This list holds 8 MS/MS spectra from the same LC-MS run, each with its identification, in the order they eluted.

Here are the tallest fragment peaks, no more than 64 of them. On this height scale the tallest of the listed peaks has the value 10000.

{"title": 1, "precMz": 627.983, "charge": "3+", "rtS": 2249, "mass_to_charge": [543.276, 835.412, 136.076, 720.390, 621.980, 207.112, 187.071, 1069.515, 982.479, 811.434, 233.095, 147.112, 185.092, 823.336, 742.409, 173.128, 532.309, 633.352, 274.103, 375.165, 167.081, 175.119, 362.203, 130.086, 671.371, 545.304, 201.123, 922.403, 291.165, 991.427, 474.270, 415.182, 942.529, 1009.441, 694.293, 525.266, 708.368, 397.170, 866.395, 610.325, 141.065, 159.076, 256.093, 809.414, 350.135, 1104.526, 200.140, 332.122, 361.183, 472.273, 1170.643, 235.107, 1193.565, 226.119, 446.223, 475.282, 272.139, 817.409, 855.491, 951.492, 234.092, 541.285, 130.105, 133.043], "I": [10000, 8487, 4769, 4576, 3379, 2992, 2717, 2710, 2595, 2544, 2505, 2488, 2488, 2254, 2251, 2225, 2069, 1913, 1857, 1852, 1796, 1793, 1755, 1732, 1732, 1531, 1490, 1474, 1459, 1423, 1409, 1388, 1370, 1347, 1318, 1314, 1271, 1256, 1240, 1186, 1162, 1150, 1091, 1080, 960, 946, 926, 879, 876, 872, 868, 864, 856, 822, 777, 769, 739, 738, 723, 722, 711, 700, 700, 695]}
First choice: EMGGSHIEVSLAKPPSDK
Posterior probability: 0.99
Fragment annotation:
* 130.086 = y1-NH3
* 147.112 = y1
* 233.095 = a2
* 272.139 = y5²⁺
* 397.170 = int(PPSD)
* 446.223 = y4
* 525.266 = y5-H2O
* 541.285 = y16³⁺
* 543.276 = y5
* 621.980 = precursor-H2O³⁺
* 633.352 = y12-H2O²⁺
* 671.371 = y6
* 694.293 = b7-H2O
* 742.409 = y7
* 811.434 = y16²⁺
* 823.336 = b8-H2O
* 855.491 = y8
* 922.403 = b9-H2O
* 942.529 = y9
* 1009.441 = b10-H2O
* 1170.643 = y11
* 1193.565 = b12-H2O

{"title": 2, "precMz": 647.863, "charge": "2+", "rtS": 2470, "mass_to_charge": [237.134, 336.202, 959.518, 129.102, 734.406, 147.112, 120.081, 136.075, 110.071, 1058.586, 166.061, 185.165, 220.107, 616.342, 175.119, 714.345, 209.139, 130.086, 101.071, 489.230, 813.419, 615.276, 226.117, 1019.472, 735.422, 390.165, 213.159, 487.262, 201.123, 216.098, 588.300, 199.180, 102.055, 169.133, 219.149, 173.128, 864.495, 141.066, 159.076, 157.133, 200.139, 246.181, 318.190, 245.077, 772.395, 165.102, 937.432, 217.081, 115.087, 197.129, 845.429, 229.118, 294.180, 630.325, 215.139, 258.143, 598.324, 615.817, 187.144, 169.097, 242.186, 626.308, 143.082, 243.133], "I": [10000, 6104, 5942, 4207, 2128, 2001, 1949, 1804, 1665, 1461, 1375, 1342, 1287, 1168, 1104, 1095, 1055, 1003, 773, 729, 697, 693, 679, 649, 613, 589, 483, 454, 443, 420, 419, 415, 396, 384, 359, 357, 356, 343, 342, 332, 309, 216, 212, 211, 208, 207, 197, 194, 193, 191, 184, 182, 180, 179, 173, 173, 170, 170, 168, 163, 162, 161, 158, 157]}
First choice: VHVPQPYEVVK
Posterior probability: 0.99
Fragment annotation:
* 101.071 = Imm-Q
* 102.055 = Imm-E
* 110.071 = Imm-H
* 129.102 = y1-H2O
* 130.086 = y1-NH3
* 136.075 = Imm-Y
* 147.112 = y1
* 169.133 = int(VP-CO)
* 197.129 = int(VP)
* 201.123 = int(EV-CO)
* 209.139 = a2
* 226.117 = int(PQ)
* 229.118 = int(EV)
* 237.134 = b2
* 246.181 = y2
* 318.190 = b3-H2O
* 336.202 = b3
* 390.165 = int(PYE)
* 489.230 = int(PYEV)
* 588.300 = int(PYEVV)
* 598.324 = y10²⁺
* 615.276 = int(PQPYE)
* 714.345 = int(PQPYEV)
* 734.406 = y6
* 959.518 = y8
* 1058.586 = y9

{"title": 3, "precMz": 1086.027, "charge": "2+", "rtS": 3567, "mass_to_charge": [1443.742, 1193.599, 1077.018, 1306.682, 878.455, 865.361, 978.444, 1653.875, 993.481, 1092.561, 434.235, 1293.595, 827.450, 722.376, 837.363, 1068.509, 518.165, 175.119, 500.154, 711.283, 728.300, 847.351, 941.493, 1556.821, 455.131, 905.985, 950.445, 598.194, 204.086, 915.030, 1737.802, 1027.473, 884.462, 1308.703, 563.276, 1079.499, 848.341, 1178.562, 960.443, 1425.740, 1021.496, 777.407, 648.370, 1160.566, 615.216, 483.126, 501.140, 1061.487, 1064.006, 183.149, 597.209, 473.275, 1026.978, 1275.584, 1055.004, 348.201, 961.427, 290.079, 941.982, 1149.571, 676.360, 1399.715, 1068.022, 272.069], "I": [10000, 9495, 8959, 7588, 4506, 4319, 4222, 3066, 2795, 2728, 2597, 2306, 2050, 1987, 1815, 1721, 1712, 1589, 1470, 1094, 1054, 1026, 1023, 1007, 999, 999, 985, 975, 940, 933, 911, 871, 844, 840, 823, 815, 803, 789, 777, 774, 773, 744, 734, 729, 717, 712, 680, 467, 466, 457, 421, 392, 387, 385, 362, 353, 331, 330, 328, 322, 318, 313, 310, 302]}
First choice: EC[Carbamidomethyl]NNPIHLTVDTTLEGTTR
Posterior probability: 0.99
Fragment annotation:
* 175.119 = y1
* 272.069 = b2-H2O
* 290.079 = b2
* 348.201 = int(PIH)
* 434.235 = y4
* 500.154 = b4-H2O
* 501.140 = b4-NH3
* 518.165 = b4
* 563.276 = y5
* 597.209 = b5-H2O
* 598.194 = b5-NH3
* 615.216 = b5
* 676.360 = y6
* 722.376 = y13²⁺
* 728.300 = b6
* 777.407 = y7
* 827.450 = y15²⁺
* 837.363 = a7
* 847.351 = b7-H2O
* 848.341 = b7-NH3
* 865.361 = b7
* 878.455 = y8
* 884.462 = y16²⁺
* 941.493 = y17²⁺
* 950.445 = a8
* 960.443 = b8-H2O
* 961.427 = b8-NH3
* 978.444 = b8
* 993.481 = y9
* 1021.496 = y18²⁺
* 1061.487 = b9-H2O
* 1077.018 = precursor-H2O²⁺
* 1079.499 = b9
* 1092.561 = y10
* 1178.562 = b10
* 1193.599 = y11
* 1275.584 = b11-H2O
* 1293.595 = b11
* 1306.682 = y12
* 1425.740 = y13-H2O
* 1443.742 = y13
* 1556.821 = y14
* 1653.875 = y15
* 1737.802 = b15

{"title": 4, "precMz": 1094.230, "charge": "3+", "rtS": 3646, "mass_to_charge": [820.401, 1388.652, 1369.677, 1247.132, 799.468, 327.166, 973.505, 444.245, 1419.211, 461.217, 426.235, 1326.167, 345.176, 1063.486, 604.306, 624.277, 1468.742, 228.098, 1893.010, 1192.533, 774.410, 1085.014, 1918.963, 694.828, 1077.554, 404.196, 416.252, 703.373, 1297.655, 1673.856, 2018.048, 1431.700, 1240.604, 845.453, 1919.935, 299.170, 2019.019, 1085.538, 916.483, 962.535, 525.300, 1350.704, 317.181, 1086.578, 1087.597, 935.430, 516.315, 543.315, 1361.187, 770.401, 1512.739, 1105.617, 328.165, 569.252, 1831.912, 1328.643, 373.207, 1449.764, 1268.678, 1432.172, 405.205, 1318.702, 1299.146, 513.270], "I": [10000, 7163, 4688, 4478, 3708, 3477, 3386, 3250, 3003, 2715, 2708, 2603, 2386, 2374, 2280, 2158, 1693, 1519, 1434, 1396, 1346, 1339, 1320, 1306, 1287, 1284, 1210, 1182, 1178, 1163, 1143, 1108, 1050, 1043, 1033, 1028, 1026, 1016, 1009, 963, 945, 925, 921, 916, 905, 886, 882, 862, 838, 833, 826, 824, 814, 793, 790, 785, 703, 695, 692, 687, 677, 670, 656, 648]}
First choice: ASSVVVSGTPINRPQGQTLPVEGADPVYGPC[Carbamidomethyl]K
Posterior probability: 0.90
Fragment annotation:
* 228.098 = b3-H2O
* 317.181 = a4
* 327.166 = b4-H2O
* 345.176 = b4
* 373.207 = int(SSVV)
* 404.196 = y3
* 416.252 = a5
* 426.235 = b5-H2O
* 444.245 = b5
* 461.217 = y4
* 525.300 = b6-H2O
* 543.315 = b6
* 569.252 = int(PVEGAD)
* 624.277 = y5
* 694.828 = y13²⁺
* 770.401 = b9-H2O
* 820.401 = y7
* 935.430 = y8
* 1063.486 = y10
* 1192.533 = y11
* 1247.132 = y23²⁺
* 1268.678 = b13
* 1297.655 = y24²⁺
* 1326.167 = y25²⁺
* 1369.677 = y26²⁺
* 1388.652 = y13
* 1419.211 = y27²⁺
* 1468.742 = y28²⁺
* 1893.010 = b19

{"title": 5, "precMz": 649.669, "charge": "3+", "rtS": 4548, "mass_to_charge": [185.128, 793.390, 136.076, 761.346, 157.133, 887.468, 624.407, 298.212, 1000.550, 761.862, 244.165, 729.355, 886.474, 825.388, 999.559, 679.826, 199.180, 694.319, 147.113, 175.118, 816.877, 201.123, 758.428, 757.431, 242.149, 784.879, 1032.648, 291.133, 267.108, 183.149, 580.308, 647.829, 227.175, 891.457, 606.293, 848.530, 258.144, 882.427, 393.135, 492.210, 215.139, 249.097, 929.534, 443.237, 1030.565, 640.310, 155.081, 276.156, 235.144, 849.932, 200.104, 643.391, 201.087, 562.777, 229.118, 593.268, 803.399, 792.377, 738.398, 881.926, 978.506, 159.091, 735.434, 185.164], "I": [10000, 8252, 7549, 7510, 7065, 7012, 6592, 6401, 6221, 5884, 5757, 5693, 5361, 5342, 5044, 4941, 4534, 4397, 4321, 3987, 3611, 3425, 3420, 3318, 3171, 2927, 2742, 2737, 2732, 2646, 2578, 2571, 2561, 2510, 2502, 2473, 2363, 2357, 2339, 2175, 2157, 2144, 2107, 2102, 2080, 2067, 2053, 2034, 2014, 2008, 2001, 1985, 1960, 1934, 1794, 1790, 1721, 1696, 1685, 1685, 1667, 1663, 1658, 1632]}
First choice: ALIQYFSPYLSADM[Oxidation]RR
Posterior probability: 0.90
Fragment annotation:
* 136.076 = Imm-Y
* 157.133 = a2
* 175.118 = y1
* 185.128 = b2
* 298.212 = b3
* 562.777 = y9²⁺
* 606.293 = y10²⁺
* 647.829 = y11-CH4SO²⁺
* 679.826 = y11²⁺
* 793.390 = y13-CH4SO²⁺
* 816.877 = y13-NH3²⁺
* 825.388 = y13²⁺
* 849.932 = y14-CH4SO²⁺
* 881.926 = y14²⁺
* 882.427 = y14²⁺ iso1

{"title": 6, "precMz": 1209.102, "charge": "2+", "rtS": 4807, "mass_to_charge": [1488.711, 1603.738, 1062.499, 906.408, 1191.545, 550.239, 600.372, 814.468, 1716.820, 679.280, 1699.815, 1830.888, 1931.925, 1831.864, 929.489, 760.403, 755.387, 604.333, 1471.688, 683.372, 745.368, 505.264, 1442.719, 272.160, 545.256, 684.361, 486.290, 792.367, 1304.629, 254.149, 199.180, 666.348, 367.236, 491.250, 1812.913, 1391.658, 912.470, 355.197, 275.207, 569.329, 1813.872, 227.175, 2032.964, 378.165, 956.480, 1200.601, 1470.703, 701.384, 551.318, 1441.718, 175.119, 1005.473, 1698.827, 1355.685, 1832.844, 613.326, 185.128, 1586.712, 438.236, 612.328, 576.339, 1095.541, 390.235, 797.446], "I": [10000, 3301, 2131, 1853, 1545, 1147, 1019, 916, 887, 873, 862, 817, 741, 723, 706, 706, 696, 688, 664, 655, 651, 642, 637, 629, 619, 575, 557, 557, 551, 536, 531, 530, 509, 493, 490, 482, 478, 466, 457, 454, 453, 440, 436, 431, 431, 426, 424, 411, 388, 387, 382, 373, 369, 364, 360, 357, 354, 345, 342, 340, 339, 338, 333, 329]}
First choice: AISLTTNLDPSLEGVNLENC[Carbamidomethyl]TR
Posterior probability: 0.99
Fragment annotation:
* 175.119 = y1
* 185.128 = b2
* 254.149 = b3-H2O
* 272.160 = b3
* 367.236 = b4-H2O
* 486.290 = b5
* 550.239 = y4
* 569.329 = b6-H2O
* 679.280 = y5
* 683.372 = b7-H2O
* 684.361 = b7-NH3
* 701.384 = b7
* 792.367 = y6
* 797.446 = b8-NH3
* 814.468 = b8
* 906.408 = y7
* 912.470 = b9-NH3
* 929.489 = b9
* 1005.473 = y8
* 1062.499 = y9
* 1191.545 = y10
* 1200.601 = precursor-NH3²⁺
* 1304.629 = y11
* 1391.658 = y12
* 1470.703 = y13-H2O
* 1471.688 = y13-NH3
* 1488.711 = y13
* 1586.712 = y14-NH3
* 1603.738 = y14
* 1698.827 = y15-H2O
* 1699.815 = y15-NH3
* 1716.820 = y15
* 1931.925 = y17
* 2032.964 = y18

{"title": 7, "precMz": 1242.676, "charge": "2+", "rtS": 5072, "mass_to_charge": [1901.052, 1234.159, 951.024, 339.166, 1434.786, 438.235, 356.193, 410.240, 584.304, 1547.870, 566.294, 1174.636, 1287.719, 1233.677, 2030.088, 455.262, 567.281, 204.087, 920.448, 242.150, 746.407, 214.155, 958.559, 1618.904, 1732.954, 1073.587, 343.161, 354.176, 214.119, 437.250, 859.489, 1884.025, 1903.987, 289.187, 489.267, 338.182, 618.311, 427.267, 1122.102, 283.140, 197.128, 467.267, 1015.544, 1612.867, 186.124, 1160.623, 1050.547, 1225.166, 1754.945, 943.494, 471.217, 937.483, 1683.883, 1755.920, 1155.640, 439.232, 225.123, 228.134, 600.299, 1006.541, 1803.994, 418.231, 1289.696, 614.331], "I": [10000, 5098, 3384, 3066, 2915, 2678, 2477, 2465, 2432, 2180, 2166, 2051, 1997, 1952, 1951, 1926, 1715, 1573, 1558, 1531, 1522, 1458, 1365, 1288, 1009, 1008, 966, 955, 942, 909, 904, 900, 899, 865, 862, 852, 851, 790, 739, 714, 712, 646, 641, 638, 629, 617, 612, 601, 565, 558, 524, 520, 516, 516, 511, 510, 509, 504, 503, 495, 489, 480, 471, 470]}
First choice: QINVEPANALFLTDVIKEAEAAK
Posterior probability: 0.99
Fragment annotation:
* 186.124 = int(NV-CO)
* 214.119 = int(NV)
* 214.155 = a2
* 225.123 = b2-NH3
* 228.134 = int(IN)
* 242.150 = b2
* 283.140 = int(PAN)
* 289.187 = y3
* 338.182 = b3-H2O
* 339.166 = b3-NH3
* 343.161 = int(NVE)
* 354.176 = int(PANA)
* 356.193 = b3
* 418.231 = y4
* 427.267 = a4
* 437.250 = b4-H2O
* 438.235 = b4-NH3
* 455.262 = b4
* 489.267 = y5
* 566.294 = b5-H2O
* 567.281 = b5-NH3
* 584.304 = b5
* 600.299 = y6-H2O
* 614.331 = int(PANALF)
* 618.311 = y6
* 746.407 = y7
* 859.489 = y8
* 920.448 = b9-NH3
* 937.483 = b9
* 951.024 = y18²⁺
* 958.559 = y9
* 1006.541 = y19-H2O²⁺
* 1015.544 = y19²⁺
* 1073.587 = y10
* 1122.102 = y21²⁺
* 1160.623 = b22-H2O²⁺
* 1174.636 = y11
* 1233.677 = precursor-H2O²⁺
* 1234.159 = precursor-NH3²⁺
* 1287.719 = y12
* 1434.786 = y13
* 1547.870 = y14
* 1618.904 = y15
* 1732.954 = y16
* 1803.994 = y17
* 1884.025 = y18-NH3
* 1901.052 = y18
* 2030.088 = y19

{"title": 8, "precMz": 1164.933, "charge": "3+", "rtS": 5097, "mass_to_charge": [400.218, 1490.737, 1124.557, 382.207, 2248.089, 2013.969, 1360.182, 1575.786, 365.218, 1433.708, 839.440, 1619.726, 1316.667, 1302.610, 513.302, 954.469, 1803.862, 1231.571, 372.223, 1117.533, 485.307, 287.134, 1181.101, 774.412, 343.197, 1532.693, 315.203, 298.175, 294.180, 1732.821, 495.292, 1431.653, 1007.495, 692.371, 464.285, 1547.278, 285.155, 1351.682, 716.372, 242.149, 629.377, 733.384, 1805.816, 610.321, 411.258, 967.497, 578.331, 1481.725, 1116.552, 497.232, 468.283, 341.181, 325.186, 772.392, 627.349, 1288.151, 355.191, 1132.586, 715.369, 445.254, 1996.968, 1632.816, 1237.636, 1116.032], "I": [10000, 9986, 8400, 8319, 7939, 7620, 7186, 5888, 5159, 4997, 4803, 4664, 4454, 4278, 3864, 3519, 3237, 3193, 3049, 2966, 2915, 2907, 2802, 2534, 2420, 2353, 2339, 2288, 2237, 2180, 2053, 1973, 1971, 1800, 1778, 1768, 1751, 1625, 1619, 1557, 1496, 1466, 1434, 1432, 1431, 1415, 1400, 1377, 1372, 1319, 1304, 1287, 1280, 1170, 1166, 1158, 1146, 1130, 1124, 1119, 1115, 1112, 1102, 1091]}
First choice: SAALGINFSGTLIPHPIALSTEANYDFNNVAFK
Posterior probability: 0.99
Fragment annotation:
* 242.149 = int(ALG)
* 285.155 = int(GIN)
* 294.180 = y2
* 315.203 = a4
* 325.186 = b4-H2O
* 343.197 = b4
* 365.218 = y3
* 372.223 = a5
* 382.207 = b5-H2O
* 400.218 = b5
* 445.254 = int(IPHP)
* 464.285 = y4
* 485.307 = a6
* 495.292 = b6-H2O
* 513.302 = b6
* 578.331 = y5
* 610.321 = b7-NH3
* 627.349 = b7
* 629.377 = int(PHPIAL)
* 692.371 = y6
* 774.412 = b8
* 839.440 = y7
* 954.469 = y8
* 1007.495 = y18²⁺
* 1116.032 = y20-NH3²⁺
* 1117.533 = y9
* 1124.557 = y20²⁺
* 1132.586 = b12
* 1181.101 = y21²⁺
* 1231.571 = y10
* 1237.636 = y22²⁺
* 1288.151 = y23²⁺
* 1302.610 = y11
* 1316.667 = y24²⁺
* 1351.682 = y25-NH3²⁺
* 1360.182 = y25²⁺
* 1431.653 = y12
* 1433.708 = y26²⁺
* 1481.725 = y27-H2O²⁺
* 1490.737 = y27²⁺
* 1532.693 = y13
* 1547.278 = y28²⁺
* 1575.786 = y29²⁺
* 1619.726 = y14
* 1732.821 = y15
* 1803.862 = y16
* 1996.968 = y18-NH3
* 2013.969 = y18
* 2248.089 = y20

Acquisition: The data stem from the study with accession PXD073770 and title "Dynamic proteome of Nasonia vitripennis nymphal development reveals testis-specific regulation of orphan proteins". organism=Nasonia vitripennis. The digestion used trypsin. Spectra were acquired on Q Exactive HF.